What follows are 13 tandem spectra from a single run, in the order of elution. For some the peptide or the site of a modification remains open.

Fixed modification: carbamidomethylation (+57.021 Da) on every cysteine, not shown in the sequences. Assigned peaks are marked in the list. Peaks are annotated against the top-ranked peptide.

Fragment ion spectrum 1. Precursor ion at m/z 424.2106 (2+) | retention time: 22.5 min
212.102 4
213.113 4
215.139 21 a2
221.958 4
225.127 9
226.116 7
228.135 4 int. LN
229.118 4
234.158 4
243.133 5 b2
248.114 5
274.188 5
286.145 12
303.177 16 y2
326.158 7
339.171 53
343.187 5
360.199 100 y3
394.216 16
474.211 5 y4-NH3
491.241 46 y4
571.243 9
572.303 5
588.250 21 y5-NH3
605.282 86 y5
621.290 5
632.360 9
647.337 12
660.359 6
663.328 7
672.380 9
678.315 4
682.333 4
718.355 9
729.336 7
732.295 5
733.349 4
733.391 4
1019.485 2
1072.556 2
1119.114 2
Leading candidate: ELNMGQR
Confidence: very likely, 95%
Also possible: none found
Mods: none
Bond coverage: 4 of 6
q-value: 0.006

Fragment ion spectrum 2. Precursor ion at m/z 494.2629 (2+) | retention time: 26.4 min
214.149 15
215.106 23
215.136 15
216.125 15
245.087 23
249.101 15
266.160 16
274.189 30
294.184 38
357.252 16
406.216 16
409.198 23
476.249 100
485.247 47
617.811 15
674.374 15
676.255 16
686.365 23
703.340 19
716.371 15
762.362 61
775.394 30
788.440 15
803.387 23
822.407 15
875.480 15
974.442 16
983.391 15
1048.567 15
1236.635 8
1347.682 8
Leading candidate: unidentified

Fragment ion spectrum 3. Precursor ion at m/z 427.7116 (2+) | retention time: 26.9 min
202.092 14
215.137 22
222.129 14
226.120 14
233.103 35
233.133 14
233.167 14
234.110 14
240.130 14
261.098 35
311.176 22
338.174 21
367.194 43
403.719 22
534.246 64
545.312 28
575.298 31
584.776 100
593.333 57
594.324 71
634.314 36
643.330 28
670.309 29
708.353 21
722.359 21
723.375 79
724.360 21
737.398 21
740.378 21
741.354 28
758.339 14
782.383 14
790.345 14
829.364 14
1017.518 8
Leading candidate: no reliable match

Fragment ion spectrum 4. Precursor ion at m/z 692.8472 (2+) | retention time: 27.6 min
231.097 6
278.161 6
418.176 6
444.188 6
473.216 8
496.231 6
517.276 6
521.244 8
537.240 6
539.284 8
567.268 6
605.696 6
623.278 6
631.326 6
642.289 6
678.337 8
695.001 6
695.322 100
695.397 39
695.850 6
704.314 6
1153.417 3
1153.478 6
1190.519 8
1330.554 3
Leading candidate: not identified

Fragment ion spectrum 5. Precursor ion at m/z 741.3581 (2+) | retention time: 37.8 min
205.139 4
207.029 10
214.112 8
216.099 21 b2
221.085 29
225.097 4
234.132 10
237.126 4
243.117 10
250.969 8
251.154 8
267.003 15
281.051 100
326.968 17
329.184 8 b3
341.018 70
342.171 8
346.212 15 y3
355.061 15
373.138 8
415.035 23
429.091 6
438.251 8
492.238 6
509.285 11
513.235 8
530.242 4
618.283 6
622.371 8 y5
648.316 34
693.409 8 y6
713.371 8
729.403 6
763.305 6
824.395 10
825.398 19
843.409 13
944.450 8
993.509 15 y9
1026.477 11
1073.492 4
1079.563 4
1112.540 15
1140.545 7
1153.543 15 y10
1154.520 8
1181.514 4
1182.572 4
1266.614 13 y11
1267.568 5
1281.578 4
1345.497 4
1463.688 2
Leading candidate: SQICDNAALYAQK
Confidence: very likely, 85%
Also possible: none found
Mods: only the fixed ones
Bond coverage: 6 of 12
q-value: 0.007

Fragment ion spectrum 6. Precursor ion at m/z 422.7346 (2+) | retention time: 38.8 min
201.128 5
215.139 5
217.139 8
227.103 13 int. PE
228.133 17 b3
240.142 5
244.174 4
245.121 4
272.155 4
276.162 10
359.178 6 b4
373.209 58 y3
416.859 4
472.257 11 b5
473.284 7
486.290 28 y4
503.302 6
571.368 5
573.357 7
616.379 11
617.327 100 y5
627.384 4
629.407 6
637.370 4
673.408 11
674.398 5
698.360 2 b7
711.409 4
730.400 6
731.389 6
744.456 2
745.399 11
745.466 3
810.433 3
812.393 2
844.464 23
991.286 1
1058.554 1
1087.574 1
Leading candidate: GGIMLPEK
Confidence: likely, 65%
Also possible: none found

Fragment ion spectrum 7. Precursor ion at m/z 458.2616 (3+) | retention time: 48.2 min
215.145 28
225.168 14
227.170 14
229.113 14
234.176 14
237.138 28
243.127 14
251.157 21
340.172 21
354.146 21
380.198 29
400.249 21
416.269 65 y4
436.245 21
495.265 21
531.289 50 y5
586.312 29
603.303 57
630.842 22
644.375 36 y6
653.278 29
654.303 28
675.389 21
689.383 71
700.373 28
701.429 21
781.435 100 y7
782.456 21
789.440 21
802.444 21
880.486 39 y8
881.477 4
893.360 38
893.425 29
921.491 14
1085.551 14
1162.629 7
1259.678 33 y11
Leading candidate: IELHVHLDGAIR
Confidence: likely, 65%
Also possible: IELHVHLDGALR, long shot, 30%
The I/L forms fit the peaks equally well.

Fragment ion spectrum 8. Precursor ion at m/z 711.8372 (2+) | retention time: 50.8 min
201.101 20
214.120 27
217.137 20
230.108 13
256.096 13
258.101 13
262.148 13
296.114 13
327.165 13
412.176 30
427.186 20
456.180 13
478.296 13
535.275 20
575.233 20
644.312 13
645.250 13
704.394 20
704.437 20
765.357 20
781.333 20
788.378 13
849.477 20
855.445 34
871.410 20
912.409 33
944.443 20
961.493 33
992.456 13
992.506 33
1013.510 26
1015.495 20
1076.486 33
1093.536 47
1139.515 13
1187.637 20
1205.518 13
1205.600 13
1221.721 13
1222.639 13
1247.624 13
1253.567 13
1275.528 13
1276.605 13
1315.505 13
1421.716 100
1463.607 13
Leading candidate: unknown

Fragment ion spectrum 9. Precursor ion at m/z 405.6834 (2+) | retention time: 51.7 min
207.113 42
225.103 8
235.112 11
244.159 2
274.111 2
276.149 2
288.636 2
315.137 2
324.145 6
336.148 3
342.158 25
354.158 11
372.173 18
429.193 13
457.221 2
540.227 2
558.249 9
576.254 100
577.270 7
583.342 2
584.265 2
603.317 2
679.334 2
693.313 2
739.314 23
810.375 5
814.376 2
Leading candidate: no reliable match

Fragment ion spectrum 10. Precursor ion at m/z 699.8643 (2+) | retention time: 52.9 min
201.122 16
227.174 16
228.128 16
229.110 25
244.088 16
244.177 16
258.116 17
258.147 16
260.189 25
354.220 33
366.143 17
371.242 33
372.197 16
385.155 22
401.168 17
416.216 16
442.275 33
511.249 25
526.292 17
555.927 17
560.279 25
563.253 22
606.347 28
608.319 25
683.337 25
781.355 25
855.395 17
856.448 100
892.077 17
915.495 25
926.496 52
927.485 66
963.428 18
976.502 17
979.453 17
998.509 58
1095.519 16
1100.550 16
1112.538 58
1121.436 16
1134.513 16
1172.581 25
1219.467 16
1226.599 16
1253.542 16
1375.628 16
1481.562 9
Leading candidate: no peptide assigned

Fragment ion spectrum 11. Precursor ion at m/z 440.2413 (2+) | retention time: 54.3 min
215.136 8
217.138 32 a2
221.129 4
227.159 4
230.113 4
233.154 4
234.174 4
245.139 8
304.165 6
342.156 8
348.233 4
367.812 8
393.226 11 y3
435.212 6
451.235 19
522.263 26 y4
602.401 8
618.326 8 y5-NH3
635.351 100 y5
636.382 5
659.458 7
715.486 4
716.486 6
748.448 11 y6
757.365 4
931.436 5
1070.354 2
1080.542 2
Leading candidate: MIIEFAR
Confidence: very likely, 85%
Also possible: none found
Mods: none
Bond coverage: 4 of 6

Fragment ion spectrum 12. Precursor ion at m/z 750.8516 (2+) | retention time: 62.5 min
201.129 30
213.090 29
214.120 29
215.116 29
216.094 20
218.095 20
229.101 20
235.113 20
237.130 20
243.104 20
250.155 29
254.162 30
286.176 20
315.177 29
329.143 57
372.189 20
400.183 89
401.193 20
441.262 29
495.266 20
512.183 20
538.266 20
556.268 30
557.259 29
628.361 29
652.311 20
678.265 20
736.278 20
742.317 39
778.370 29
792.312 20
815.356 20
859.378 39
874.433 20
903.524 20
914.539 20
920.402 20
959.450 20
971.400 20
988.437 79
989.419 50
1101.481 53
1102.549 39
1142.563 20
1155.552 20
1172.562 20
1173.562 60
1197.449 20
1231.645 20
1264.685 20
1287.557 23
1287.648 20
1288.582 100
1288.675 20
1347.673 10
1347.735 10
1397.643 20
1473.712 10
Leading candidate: no peptide assigned

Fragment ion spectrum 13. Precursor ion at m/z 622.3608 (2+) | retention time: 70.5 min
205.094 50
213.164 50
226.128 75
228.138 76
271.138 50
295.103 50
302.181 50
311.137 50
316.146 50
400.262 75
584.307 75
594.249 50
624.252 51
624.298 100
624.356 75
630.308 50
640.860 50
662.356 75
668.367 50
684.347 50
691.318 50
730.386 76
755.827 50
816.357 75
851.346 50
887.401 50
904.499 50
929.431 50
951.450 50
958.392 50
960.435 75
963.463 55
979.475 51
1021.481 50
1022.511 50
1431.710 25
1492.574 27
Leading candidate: no reliable match

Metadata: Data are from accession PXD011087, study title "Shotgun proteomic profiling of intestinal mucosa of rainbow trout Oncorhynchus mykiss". Source species: Oncorhynchus mykiss. Recorded for this sample: material: posterior intestinal mucosa; treatment: Yersinia ruckeri biotype 1 (CSF007-82) bath exposure; time: 3 days post exposure; extract: FASP tryptic digest. Protease used: trypsin. Run on TripleTOF 5600.